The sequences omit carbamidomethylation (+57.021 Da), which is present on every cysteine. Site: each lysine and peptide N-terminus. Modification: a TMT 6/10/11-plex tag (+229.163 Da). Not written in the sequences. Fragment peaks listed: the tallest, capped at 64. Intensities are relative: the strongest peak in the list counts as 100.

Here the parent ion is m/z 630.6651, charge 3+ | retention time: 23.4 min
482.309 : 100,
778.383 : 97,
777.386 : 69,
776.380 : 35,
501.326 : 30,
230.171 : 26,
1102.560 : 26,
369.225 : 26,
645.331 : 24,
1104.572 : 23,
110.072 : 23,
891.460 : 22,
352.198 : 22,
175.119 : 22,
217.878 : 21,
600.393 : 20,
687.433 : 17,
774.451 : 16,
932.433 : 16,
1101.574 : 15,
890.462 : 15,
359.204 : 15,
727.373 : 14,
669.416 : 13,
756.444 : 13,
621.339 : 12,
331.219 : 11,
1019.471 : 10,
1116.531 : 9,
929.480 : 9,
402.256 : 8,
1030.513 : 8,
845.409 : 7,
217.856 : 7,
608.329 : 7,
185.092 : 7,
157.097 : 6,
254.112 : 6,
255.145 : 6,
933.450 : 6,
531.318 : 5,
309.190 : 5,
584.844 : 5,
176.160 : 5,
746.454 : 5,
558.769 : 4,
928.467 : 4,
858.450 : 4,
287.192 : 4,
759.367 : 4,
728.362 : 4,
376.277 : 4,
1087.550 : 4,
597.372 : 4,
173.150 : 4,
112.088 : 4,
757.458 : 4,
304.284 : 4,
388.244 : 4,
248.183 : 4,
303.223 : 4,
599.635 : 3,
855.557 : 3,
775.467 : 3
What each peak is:
501.33  b3
230.17  intact tag
645.33  y6
175.12  y1
600.39  b4
687.43  b5
774.45  b6
932.43  y9
359.20  y3
669.42  b5-H2O
756.44  b6-H2O
1019.47  y10
1116.53  y11
845.41  y8
558.77  y11^2
112.09  imm R-NH3
388.24  b2
Putative peptide: ASLVSSPSSAEGTQPSR (0.99)
Modifications: only the fixed ones
Chemical formula: C75[13C]4H133N22[15N]O30
Theoretical neutral mass: 1888.9693 Da
Mass error: +2.2 ppm
Share of listed intensity explained: 27%
Bond coverage: 11 of 16
Measured neutral mass: 1888.973 Da
Stretches of unproven order: A1-S2, A10-E11, G12-Q14, P15-S16

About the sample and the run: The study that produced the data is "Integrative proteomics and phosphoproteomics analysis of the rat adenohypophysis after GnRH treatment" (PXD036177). Source species: Rattus norvegicus. Protein cleavage by trypsin. Mass spectrometer Q Exactive HF, fragmentation HCD.